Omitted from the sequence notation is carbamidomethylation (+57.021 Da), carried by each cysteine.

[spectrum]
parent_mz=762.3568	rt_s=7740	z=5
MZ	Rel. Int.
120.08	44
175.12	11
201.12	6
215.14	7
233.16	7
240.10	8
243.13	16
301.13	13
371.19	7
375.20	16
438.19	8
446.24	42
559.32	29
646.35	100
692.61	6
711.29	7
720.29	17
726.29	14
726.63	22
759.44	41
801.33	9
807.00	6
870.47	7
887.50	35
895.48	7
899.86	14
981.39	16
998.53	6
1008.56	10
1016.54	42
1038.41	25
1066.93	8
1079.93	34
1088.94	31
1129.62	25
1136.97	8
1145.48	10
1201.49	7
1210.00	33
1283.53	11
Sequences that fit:
1) YHHNDISN(deam)DSQSHFDYNTLEFIIEQLSIAAER (0.35)
2) YHHN(deam)DISNDSQSHFDYNTLEFIIEQLSIAAER (0.35)
3) YHHNDISNDSQ(deam)SHFDYNTLEFIIEQLSIAAER (0.20)
The doubt is over which residue is modified.
From protein: Condensin complex subunit 3 (YCG1, Q06680)
Position in protein: 400-431
Identified fragments, assuming the first:
- 646.35: y6
- 120.08: immonium F
- 1016.54: y9
- 446.24: y4
- 759.44: y7
- 887.50: y8
- 1079.93: b18-H2O++
- 1210.00: b20++
- 1088.94: b18++
- 559.32: y5
- 1038.41: b17++
- 1129.62: y10
- 726.63: b18+++ isotope
- 375.20: y3
- 981.39: b16++
- 243.13: internal-LE
- 726.29: b18+++
- 899.86: b15++
- 301.13: b2
- 1283.53: b21++
- 175.12: y1
- 1145.48: b19++
- 1136.97: b19-NH3++
- 438.19: b3
- 870.47: y8-NH3
- 371.19: internal-IEQ
- 1201.49: b20-NH3++
- 215.14: internal-TL
- 807.00: b20+++
- 201.12: internal-IS
- 692.61: b17+++
- 998.53: y9-H2O

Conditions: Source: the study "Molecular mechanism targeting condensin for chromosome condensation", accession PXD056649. The sample was prepared from Saccharomyces cerevisiae. The sample: material: recombinant full-length Sgo1 with condensin holo-complex; treatment: BS3 crosslinking; extract: gel band, GluC then trypsin digest. Cleavage enzyme: trypsin. Spectra were acquired on Orbitrap Fusion Lumos.